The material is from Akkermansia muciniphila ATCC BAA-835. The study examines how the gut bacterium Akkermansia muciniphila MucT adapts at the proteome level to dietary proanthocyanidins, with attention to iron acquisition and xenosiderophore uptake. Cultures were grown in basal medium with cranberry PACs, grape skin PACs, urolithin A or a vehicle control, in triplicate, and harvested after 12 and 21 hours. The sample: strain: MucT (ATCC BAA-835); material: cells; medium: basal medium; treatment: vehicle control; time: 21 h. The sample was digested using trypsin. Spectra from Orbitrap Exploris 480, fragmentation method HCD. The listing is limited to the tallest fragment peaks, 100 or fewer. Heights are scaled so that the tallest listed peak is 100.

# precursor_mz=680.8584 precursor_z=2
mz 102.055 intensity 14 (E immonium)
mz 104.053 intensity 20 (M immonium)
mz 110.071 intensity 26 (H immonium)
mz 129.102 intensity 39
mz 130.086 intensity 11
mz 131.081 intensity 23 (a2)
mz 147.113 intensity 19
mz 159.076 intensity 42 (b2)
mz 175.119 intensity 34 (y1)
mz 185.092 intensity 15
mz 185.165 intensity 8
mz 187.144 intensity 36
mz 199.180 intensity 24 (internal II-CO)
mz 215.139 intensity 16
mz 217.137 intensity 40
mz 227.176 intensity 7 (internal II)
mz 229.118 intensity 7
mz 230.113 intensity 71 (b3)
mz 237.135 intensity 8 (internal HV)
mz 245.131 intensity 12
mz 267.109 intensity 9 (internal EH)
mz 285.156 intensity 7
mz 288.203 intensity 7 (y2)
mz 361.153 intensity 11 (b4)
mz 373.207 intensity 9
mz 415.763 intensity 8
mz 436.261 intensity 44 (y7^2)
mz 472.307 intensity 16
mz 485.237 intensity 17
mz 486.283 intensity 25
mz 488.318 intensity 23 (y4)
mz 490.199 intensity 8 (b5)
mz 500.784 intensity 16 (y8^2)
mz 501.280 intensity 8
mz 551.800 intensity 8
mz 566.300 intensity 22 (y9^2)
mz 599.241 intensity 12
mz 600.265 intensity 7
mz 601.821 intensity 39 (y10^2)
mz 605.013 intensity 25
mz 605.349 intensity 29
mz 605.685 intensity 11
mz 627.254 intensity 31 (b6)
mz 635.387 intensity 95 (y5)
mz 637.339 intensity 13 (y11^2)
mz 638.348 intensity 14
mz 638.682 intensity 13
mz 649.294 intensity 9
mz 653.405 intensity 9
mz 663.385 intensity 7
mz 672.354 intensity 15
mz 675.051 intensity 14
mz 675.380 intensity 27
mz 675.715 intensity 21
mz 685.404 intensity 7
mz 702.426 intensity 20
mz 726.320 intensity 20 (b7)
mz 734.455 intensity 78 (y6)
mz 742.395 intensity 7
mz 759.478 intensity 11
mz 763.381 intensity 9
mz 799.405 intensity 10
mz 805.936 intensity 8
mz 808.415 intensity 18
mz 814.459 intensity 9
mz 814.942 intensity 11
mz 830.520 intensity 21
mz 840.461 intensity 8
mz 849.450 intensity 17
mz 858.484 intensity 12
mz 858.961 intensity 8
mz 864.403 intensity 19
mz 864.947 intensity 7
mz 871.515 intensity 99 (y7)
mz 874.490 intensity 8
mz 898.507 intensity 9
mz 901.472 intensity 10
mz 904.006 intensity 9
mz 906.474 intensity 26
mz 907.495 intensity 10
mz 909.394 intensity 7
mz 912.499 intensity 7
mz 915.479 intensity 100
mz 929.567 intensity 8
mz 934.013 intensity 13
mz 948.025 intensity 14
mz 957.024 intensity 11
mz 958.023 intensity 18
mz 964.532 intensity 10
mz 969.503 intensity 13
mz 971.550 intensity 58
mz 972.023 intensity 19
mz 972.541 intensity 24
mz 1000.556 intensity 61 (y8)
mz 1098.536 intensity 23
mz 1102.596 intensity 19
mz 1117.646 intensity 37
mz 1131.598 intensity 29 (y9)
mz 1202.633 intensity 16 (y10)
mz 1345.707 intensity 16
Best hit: SAAMEHVFSIIR [99%]
Modified residues: none; Formula: C60H97N17O17S; Calculated mass: 1359.6969 Da; Mass error: +3.9 ppm; Matched intensity: 43%; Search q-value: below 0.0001; Protein's organism: Akkermansia muciniphila; Residues the ladder does not order: S9-I10